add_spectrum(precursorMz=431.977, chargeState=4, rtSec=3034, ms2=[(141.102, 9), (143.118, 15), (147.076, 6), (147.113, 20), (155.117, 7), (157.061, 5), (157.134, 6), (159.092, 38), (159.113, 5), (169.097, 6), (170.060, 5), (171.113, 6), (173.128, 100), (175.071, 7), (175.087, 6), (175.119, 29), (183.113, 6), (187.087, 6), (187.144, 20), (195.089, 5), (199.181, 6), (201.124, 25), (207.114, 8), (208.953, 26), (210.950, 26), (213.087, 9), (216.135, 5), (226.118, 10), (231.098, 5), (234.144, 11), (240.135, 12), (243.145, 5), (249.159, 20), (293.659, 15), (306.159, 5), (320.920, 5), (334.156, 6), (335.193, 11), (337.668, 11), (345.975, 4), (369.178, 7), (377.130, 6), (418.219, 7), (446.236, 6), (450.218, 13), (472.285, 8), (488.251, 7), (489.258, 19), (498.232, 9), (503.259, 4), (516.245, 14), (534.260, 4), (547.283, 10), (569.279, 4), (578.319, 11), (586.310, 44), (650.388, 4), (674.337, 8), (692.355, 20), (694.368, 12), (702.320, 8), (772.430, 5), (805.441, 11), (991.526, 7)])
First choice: TVEEKFWLNKDTSK
Estimated probability: 99%
PTMs: none; Molecular formula: C78H121N19O25; Calculated monoisotopic mass: 1723.8781 Da; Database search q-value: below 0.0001; Order taken from the database: T1-V2, E3-F6
Ion assignments:
* 147.113 = y1
* 234.144 = y2
* 335.193 = y3
* 450.218 = y4
* 578.319 = y5
* 692.355 = y6
* 805.441 = y7
* 991.526 = y8
* 201.124 = b2
* 216.135 = y2-H2O
* 159.092 = y3-H2O++
* 183.113 = b2-H2O
* 173.128 = a2
* 534.260 = EEKF internal

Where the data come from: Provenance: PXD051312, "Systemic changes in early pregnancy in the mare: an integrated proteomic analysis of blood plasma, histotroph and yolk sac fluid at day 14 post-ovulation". The sample derives from Equus caballus. Proteolysis: trypsin. The data were collected using HCD fragmentation.